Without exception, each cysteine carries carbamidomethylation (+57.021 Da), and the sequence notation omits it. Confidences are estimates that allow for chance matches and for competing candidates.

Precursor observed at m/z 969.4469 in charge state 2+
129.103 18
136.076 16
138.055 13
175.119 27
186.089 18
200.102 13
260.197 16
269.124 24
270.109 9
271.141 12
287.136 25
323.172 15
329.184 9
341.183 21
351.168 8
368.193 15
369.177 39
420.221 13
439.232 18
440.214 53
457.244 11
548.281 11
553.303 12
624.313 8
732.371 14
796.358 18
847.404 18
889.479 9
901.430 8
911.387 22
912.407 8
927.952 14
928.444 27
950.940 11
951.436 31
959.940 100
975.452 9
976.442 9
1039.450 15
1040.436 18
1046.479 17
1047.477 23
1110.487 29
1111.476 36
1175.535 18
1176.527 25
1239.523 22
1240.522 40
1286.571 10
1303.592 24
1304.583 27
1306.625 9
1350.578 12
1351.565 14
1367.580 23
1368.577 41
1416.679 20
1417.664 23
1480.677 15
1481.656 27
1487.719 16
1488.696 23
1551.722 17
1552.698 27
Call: QGTVALQEAQ(deam)DTM(ox)QGTSR
Posterior probability: 95%
Other contenders: nothing close
Formula: C76H128N24O33S; Bond coverage: 13 of 17; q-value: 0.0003; From protein: Laminin subunit beta-3 (LAMB3, Q13751); Order not shown by the fragments: Q1-G2, T12-M13, G15-S17
Annotated peaks:
129.103 18 none
136.076 16 none
138.055 13 none
175.119 27 y1
186.089 18 b2
200.102 13 none
260.197 16 none
269.124 24 b3-H2O
270.109 9 b3-NH3
271.141 12 none
287.136 25 b3
323.172 15 none
329.184 9 int GTVA
341.183 21 none
351.168 8 none
368.193 15 b4-H2O
369.177 39 b4-NH3
420.221 13 y4
439.232 18 b5-H2O
440.214 53 b5-NH3
457.244 11 b5
548.281 11 y5
553.303 12 b6-NH3
624.313 8 none
732.371 14 y7-CH4SO
796.358 18 y7
847.404 18 none
889.479 9 none
901.430 8 none
911.387 22 y8
912.407 8 none
927.952 14 none
928.444 27 none
950.940 11 none
951.436 31 none
959.940 100 none
975.452 9 none
976.442 9 y9-CH4SO
1039.450 15 none
1040.436 18 y9
1046.479 17 none
1047.477 23 y10-CH4SO
1110.487 29 none
1111.476 36 y10
1175.535 18 none
1176.527 25 none
1239.523 22 none
1240.522 40 y11
1286.571 10 none
1303.592 24 none
1304.583 27 y12-CH4SO
1306.625 9 none
1350.578 12 y12-H2O
1351.565 14 y12-NH3
1367.580 23 none
1368.577 41 y12
1416.679 20 none
1417.664 23 y13-CH4SO
1480.677 15 none
1481.656 27 y13
1487.719 16 none
1488.696 23 y14-CH4SO
1551.722 17 none
1552.698 27 y14

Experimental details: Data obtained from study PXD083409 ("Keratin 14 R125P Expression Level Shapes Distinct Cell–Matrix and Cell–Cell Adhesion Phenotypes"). The sample material stems from Homo sapiens. The sample: material: integrin adhesion complexes from keratinocytes; time: 72 h culture; extract: DTBP-crosslinked integrin adhesion complex isolation, in-gel trypsin digestion. The enzyme used for digestion was trypsin. Spectra were acquired on Q Exactive HF.